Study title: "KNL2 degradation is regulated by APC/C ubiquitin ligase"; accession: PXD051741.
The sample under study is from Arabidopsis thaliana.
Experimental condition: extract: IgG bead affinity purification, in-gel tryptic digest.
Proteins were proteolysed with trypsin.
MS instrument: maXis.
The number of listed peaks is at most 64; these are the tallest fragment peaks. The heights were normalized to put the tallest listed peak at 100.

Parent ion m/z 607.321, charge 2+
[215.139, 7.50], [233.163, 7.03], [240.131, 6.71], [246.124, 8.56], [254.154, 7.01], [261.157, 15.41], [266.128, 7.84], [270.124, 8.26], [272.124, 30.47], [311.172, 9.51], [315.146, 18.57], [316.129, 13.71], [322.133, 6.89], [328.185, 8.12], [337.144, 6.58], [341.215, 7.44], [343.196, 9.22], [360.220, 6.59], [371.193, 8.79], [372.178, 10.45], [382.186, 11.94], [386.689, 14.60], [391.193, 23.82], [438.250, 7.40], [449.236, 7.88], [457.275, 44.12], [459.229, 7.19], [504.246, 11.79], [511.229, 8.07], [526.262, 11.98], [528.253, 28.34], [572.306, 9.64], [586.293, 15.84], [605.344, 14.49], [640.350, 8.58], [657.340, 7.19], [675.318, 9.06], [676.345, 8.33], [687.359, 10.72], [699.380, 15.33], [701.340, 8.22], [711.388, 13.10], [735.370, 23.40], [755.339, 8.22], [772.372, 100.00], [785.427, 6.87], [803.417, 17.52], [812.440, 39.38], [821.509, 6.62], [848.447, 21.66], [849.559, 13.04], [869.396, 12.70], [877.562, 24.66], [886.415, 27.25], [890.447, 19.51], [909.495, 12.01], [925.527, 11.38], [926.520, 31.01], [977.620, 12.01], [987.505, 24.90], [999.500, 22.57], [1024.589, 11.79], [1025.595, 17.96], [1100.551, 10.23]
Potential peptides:
  LTLNPFHSER - 99%
PTMs: none
Chemical formula: C54H84N16O16
Calculated monoisotopic mass: 1212.6251 Da
Explained intensity: 29%
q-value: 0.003
Neutral mass: 1212.627 Da
Termini: one end was not made by the enzyme
Residues whose order the peaks leave open: S8-R10
Peak assignments: 772.372 (y6) | 528.253 (y4) | 886.415 (y7) | 391.193 (y3) | 999.500 (y8) | 386.689 (y6^2) | 869.396 (y7-NH3) | 382.186 (int(PFH)) | 1100.551 (y9) | 675.318 (y5) | 755.339 (y6-NH3) | 511.229 (y4-NH3) | 215.139 (b2)